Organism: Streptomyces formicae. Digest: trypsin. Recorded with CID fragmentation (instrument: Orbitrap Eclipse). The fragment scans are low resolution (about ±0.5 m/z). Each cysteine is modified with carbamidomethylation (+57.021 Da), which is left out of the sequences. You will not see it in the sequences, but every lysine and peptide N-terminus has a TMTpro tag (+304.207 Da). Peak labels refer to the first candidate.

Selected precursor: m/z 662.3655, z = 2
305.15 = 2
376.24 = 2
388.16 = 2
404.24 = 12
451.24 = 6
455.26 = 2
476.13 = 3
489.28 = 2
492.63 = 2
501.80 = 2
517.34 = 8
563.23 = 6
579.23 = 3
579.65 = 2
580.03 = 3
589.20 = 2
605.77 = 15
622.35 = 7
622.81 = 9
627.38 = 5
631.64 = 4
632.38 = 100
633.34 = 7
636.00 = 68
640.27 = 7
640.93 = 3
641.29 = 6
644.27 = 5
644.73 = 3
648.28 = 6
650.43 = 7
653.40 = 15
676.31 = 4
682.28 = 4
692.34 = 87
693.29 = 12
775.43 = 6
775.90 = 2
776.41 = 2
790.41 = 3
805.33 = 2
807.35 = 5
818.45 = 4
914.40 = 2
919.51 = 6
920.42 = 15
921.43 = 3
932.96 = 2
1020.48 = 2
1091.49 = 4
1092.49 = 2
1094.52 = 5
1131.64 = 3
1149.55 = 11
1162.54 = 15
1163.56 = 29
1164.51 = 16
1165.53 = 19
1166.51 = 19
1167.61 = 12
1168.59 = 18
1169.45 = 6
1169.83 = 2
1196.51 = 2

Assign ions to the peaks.
692.34 (y5), 807.35 (y6 +D), 920.42 (y7 +I), 404.24 (b1 +V), 517.34 (b2 +I), 632.38 (b3 +D), 818.45 (b4 +W), 919.51 (b5 +T), 1020.48 (b6 +T), 1149.55 (b7 +E), 388.16 (y3-17), 1131.64 (b7-18), 376.24 (a1), 653.40 (precursor-18^2), 633.34 (b3 isotope), 693.29 (y5 isotope), 921.43 (y7 isotope)

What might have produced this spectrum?
1. VIDWTTER [0.99]

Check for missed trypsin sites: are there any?
No missed sites.

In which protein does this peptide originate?
Desferrioxamine E biosynthesis protein DesA, Siderophore biosynthesis L-2,4-diaminobutyrate decarboxylase (KY5_2921, A0A291Q8B0), residues 125 to 132.

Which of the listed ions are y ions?
y5, y6 and y7.